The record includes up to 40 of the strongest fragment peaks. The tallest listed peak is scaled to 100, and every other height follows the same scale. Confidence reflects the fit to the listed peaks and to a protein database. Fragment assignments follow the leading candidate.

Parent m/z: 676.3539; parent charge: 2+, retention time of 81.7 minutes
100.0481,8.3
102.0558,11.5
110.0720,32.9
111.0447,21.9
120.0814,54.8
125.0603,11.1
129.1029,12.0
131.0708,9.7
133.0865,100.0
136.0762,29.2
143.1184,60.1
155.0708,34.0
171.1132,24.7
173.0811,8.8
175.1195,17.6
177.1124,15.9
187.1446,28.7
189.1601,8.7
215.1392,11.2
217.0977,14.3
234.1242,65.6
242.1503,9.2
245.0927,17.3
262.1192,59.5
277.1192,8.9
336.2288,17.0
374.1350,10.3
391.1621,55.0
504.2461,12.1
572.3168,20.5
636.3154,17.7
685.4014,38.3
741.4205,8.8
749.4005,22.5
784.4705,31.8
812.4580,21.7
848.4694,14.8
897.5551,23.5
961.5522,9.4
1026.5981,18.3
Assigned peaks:
mz,ion
175.1195,y1 +R
636.3154,y5
749.4005,y6 +I
848.4694,y7 +V
961.5522,y8 +L
262.1192,b2 +NF
391.1621,b3 +E
504.2461,b4 +L
572.3168,y5-CH4SO
685.4014,y6-CH4SO
784.4705,y7-CH4SO
897.5551,y8-CH4SO
1026.5981,y9-CH4SO
245.0927,b2-NH3
374.1350,b3-NH3
234.1242,a2
102.0558,imm E
120.0814,imm F
Peptide call: NFELVINLSM[Oxidation]R 99%
Mods: oxidation on M10
Chemical formula: C59H98N16O18S
Precursor error: -2.5 ppm
Intensity explained: 50%
Bond coverage: 6 of 10
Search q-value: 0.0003
Species: Homo sapiens
Precursor neutral mass: 1350.693 Da
Stretches of unproven order: N1-F2, N7-M10

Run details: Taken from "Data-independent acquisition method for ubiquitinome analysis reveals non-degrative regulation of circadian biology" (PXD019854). In terms of species, the sample is from Homo sapiens. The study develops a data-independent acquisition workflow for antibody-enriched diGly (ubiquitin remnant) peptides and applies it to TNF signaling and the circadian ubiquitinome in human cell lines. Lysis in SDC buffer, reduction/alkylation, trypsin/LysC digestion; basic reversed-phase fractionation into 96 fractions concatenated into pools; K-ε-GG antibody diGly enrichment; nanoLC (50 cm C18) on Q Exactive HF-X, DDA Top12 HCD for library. The sample: strain: U2OS; material: cells; treatment: MG132 (proteasome inhibitor); dose: 10 µM; time: 4 h; medium: DMEM with 10% fetal bovine serum; extract: diGly (K-ε-GG) antibody enrichment; fraction: pool P2. For digestion, trypsin was used. Fragmentation was done with HCD.